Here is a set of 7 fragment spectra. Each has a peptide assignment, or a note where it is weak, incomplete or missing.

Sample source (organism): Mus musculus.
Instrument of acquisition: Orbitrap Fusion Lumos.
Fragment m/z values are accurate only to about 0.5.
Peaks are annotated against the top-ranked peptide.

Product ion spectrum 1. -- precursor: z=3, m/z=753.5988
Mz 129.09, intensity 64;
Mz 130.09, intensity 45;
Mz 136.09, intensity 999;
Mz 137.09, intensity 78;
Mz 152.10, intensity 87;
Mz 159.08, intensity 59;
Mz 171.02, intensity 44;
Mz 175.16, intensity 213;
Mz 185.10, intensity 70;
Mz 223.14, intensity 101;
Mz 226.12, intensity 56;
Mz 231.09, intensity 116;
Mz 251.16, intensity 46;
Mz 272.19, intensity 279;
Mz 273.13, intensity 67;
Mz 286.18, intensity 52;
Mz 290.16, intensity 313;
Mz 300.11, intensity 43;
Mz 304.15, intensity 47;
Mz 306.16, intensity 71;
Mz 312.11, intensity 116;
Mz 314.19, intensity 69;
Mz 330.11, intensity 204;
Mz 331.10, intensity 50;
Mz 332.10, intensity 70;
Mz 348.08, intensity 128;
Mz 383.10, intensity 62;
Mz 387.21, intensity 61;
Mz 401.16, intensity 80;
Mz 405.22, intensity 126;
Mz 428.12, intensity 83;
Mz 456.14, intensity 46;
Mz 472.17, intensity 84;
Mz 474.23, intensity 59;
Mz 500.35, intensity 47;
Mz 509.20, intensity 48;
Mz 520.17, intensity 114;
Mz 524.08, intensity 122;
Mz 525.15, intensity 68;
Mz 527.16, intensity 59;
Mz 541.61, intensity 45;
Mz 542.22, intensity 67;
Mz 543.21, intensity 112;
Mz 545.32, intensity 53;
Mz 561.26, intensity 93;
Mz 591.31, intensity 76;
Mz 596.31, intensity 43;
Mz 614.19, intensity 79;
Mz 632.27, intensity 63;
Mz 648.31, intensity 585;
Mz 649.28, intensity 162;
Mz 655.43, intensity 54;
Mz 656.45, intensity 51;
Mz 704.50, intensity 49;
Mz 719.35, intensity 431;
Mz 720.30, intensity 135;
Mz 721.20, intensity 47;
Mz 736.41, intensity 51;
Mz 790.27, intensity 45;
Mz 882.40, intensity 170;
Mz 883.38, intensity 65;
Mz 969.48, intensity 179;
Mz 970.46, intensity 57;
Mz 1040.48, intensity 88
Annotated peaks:
y1 +R	175.16
y2 +D	290.16
y3 +D	405.22
y4 +D	520.17
y5 +A	591.31
y7 +AG	719.35
y8 +Y	882.40
y9 +S	969.48
y10 +A	1040.48
b2 +DD	231.09
b3 +T	332.10
b6 +SAA	561.26
y2-H2O	272.19
y3-H2O	387.21
b3-H2O	314.19
b4-H2O	401.16
b5-H2O	472.17
b6-H2O	543.21
a3	304.15
y6 or b7	648.31
imm. Y	136.09
y7 13C	720.30
y8 13C	883.38
y9 13C	970.46
Best match: DDTSAASSDS(+79.97)DSASYAGADDDR
Certainty: 25%
Also possible: DDTSAAS(+79.97)SDSDSASYAGADDDR (prob. 20%); DDTSAASS(+79.97)DSDSASYAGADDDR (prob. 20%); DDTSAASSDSDS(+79.97)ASYAGADDDR (prob. 15%)
The site of the modification is ambiguous.

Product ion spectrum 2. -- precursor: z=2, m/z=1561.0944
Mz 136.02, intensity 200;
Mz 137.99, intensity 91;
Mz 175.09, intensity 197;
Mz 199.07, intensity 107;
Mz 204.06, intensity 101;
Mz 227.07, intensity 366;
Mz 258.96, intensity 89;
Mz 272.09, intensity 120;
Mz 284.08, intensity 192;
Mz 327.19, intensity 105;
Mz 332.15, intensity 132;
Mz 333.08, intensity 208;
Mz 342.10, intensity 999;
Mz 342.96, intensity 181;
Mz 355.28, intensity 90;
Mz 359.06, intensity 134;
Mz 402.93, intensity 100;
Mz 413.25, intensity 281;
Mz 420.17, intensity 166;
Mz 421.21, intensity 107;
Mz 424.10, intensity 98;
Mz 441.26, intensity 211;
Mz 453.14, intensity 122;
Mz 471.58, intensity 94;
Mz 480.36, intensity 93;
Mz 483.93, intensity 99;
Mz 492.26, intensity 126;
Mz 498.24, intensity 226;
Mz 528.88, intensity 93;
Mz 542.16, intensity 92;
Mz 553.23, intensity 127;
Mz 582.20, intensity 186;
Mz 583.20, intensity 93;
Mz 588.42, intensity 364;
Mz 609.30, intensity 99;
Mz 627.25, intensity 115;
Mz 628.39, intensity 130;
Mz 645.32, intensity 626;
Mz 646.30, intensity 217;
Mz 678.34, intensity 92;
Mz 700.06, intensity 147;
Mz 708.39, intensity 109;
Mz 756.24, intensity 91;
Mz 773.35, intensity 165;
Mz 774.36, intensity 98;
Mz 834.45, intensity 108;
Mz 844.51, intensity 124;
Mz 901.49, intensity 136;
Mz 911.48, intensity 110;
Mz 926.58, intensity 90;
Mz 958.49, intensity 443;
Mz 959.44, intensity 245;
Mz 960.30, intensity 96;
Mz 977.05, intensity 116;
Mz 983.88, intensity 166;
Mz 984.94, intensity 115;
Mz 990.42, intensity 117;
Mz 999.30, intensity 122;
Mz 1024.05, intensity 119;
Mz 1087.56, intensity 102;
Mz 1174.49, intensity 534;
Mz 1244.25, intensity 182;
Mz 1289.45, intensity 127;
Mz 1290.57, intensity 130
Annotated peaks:
y1 +R	175.09
y3 +AS	333.08
y4 +S	420.17
y6 +PA	588.42
y7 +G	645.32
y8 +Q	773.35
y9 +A	844.51
y10 +G	901.49
y11 +G	958.49
y12 +E	1087.56
y13 +S	1174.49
y14 +D	1289.45
b2 +EE	258.96
b7	756.24
b5-H2O	582.20
b5-H2O 13C	583.20
y7 13C	646.30
y8 13C	774.36
y11 13C	959.44
Best match: EEPEDVGMAPGEAS(+79.97)QGS(+79.97)DSEGGAQGPASASR with an M+1 precursor
Certainty: 95%
Also possible: none in contention
Modifications: phosphorylation on S14 and phosphorylation on S17
Elemental formula: C116H184N36O59P2S
Calculated mass: 3119.1700 Da
Explained intensity: 38%
Order not shown by the fragments: P3-G7, M8-S17, P26-A27, A29-S30

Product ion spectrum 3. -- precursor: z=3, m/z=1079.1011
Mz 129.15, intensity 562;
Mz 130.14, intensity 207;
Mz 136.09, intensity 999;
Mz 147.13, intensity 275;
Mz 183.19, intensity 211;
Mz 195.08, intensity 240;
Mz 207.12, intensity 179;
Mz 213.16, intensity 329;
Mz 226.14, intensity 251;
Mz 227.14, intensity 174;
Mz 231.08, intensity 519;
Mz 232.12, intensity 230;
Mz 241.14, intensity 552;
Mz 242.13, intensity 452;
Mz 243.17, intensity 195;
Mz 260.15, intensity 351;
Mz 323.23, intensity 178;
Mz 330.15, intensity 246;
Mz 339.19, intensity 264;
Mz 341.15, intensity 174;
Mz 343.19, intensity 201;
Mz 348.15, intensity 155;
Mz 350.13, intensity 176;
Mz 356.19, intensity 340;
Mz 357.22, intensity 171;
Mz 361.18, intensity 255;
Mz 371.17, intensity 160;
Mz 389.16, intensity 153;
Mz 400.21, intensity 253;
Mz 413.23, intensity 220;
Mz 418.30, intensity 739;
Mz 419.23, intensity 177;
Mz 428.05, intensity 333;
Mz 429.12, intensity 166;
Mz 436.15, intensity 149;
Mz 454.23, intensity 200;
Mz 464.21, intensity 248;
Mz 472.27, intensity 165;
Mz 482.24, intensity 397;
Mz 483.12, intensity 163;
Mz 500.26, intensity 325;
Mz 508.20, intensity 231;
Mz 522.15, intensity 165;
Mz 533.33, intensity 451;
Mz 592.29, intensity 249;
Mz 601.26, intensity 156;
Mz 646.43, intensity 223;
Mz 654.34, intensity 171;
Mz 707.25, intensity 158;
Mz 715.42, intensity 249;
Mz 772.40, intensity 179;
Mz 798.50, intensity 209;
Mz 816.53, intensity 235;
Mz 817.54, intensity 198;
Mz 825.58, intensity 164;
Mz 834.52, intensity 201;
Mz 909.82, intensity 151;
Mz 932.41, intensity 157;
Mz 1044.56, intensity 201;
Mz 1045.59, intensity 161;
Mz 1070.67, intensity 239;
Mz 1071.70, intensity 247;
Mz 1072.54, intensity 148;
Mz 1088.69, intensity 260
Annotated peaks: none
Best match: no peptide assigned

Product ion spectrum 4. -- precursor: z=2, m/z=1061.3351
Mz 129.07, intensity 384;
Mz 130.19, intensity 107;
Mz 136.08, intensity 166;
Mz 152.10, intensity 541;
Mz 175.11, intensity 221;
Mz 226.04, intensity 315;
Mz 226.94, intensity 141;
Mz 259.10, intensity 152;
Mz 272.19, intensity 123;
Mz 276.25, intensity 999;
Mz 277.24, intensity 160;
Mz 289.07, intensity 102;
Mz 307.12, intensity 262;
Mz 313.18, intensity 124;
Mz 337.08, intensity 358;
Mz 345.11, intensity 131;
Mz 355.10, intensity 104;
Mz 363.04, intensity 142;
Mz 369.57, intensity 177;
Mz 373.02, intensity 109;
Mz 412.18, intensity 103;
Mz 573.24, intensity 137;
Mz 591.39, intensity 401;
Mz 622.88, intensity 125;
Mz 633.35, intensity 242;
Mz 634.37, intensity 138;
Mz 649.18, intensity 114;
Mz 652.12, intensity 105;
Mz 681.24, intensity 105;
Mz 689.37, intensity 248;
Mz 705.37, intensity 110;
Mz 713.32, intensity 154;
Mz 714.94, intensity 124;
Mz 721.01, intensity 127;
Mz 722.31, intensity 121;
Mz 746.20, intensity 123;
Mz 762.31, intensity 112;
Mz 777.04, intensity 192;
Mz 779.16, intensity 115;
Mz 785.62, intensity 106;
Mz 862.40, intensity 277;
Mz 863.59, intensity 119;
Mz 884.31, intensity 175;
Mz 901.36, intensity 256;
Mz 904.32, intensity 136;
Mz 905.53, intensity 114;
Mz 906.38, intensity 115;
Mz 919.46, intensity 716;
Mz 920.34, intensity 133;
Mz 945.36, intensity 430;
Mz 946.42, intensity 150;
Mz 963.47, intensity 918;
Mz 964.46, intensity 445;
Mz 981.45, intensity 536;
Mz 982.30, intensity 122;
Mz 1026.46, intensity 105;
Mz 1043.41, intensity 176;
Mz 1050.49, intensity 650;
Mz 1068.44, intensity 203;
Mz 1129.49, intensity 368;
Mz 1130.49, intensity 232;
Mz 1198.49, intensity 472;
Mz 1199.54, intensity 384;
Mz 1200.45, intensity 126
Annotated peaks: none
Best match: unknown

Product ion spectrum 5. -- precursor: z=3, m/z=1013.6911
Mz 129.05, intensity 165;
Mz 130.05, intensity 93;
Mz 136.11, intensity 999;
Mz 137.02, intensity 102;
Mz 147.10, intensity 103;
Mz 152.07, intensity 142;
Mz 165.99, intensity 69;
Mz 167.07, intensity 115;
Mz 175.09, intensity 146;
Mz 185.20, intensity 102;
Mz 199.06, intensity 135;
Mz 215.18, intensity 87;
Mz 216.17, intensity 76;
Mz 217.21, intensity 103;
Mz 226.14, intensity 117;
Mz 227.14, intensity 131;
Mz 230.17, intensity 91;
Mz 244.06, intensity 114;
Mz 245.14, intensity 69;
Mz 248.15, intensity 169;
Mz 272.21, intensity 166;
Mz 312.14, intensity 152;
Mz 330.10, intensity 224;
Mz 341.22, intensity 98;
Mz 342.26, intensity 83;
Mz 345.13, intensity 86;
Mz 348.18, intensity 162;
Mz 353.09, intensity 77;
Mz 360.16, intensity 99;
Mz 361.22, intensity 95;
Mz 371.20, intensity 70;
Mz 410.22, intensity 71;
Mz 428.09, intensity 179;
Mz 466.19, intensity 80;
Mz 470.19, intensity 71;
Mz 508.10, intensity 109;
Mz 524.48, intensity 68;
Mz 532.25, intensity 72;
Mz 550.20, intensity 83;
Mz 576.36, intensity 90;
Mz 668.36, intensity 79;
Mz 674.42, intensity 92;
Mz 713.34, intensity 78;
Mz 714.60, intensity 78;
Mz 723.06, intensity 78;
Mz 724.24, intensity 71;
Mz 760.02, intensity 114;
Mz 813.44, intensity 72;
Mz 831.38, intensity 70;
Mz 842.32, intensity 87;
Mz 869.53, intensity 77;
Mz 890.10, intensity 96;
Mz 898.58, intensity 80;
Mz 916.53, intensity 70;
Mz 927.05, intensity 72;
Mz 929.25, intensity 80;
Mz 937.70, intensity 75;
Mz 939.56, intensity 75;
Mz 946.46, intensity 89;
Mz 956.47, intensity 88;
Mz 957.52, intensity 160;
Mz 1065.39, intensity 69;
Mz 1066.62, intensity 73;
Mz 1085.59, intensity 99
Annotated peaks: none
Best match: none found

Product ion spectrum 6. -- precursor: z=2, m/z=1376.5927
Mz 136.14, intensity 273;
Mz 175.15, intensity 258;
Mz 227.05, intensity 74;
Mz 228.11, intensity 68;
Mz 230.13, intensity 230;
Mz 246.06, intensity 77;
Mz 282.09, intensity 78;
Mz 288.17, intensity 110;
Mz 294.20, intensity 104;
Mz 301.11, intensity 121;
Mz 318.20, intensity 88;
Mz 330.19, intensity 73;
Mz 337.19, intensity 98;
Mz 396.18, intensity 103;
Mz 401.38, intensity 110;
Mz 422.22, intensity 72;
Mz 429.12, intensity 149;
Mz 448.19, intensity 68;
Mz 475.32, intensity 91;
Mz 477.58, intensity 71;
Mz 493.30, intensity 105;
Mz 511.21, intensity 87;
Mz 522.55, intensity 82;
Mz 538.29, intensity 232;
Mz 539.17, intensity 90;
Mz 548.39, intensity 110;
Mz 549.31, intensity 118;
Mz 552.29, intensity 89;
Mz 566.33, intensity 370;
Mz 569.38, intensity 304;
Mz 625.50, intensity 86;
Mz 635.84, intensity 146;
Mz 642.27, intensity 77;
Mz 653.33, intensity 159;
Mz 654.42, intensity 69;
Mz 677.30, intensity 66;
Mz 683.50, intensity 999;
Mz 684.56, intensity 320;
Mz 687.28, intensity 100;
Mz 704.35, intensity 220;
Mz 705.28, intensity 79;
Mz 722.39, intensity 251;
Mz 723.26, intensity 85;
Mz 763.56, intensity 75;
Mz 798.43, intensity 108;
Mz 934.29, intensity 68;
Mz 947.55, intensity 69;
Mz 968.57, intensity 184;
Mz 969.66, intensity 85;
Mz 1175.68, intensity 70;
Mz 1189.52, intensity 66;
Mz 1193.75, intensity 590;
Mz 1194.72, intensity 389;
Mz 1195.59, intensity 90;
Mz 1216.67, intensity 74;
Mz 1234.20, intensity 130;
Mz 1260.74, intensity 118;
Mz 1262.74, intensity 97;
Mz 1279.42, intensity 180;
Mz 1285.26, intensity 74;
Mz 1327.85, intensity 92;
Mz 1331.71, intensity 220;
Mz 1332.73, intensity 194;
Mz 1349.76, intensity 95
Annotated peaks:
y1 +R	175.15
y2 +L	288.17
y3 +L	401.38
y5 +PA	569.38
y6 +N	683.50
y7 +D	798.43
y9 +GL	968.57
y11 +PQ	1193.75
b2 +TQ	230.13
b3 +A	301.11
b4 +Q	429.12
b5 +H	566.33
b6 +S	653.33
y11-H2O	1175.68
y12-H3PO4	1262.74
y13-H3PO4	1349.76
b5-H2O	548.39
b5-NH3	549.31
b7-H3PO4	722.39
a5	538.29
precursor-H3PO4^2	1327.85
b6 13C	654.42
y6 13C	684.56
b7-H3PO4 13C	723.26
y9 13C	969.66
y11 13C	1194.72
Best match: TQAQHSS(+79.97)PGEMASS(+79.97)PQGLDNPALLR
Certainty: 75%
Also possible: TQAQHSS(+79.97)PGEMAS(+79.97)SPQGLDNPALLR (prob. 10%); TQAQHSSPGEMAS(+79.97)S(+79.97)PQGLDNPALLR (prob. 5%)
The site of the modification is ambiguous.

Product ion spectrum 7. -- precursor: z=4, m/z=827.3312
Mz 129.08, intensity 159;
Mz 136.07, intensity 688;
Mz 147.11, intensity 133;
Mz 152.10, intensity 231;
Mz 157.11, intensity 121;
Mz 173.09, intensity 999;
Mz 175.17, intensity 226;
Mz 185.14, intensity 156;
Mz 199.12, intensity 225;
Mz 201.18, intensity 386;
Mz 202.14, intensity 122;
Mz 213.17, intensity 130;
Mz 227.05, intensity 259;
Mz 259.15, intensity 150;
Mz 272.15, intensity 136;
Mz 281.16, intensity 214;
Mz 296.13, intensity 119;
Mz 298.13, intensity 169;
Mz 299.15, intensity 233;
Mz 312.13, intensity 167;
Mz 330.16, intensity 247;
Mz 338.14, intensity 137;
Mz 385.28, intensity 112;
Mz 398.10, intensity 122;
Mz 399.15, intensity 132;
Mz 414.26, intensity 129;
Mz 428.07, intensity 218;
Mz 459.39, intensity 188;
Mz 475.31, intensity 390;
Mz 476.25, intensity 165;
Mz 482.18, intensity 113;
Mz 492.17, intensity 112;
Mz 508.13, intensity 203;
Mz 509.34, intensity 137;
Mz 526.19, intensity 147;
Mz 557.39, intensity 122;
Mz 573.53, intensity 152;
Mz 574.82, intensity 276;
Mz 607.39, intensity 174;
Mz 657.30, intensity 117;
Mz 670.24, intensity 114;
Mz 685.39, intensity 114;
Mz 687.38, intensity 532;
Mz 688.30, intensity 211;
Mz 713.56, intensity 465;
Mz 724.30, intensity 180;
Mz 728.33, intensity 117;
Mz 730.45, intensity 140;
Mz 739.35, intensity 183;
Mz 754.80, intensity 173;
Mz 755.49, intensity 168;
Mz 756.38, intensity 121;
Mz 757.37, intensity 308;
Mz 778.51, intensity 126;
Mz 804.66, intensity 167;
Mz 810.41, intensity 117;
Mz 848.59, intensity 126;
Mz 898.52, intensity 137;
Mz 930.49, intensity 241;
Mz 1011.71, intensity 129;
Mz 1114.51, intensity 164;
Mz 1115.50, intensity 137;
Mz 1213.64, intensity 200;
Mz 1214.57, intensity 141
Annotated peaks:
y1 +R	175.17
y2 +Y	338.14
y3 +H	475.31
y5 +PD	687.38
y7 +NE	930.49
b2 +TV	201.18
b3 +E	330.16
b4 +E	459.39
b7 +PSN	757.37
y1-H2O	157.11
y9-H3PO4	1114.51
y10-H3PO4	1213.64
y12-H3PO4^2	713.56
b7-H2O	739.35
a2	173.09
imm. Y	136.07
y3 13C	476.25
y5 13C	688.30
y9-H3PO4 13C	1115.50
y10-H3PO4 13C	1214.57
Best match: TVEEPSNPEASSSTSVT(+79.97)PDVS(+79.97)DNEPDHYR
Certainty: 45%
Also possible: TVEEPSNPEASSSTS(+79.97)VTPDVS(+79.97)DNEPDHYR (prob. 15%); TVEEPSNPEASSS(+79.97)TSVTPDVS(+79.97)DNEPDHYR (prob. 10%); TVEEPSNPEASS(+79.97)STSVTPDVS(+79.97)DNEPDHYR (prob. 10%)
The site of the modification is ambiguous.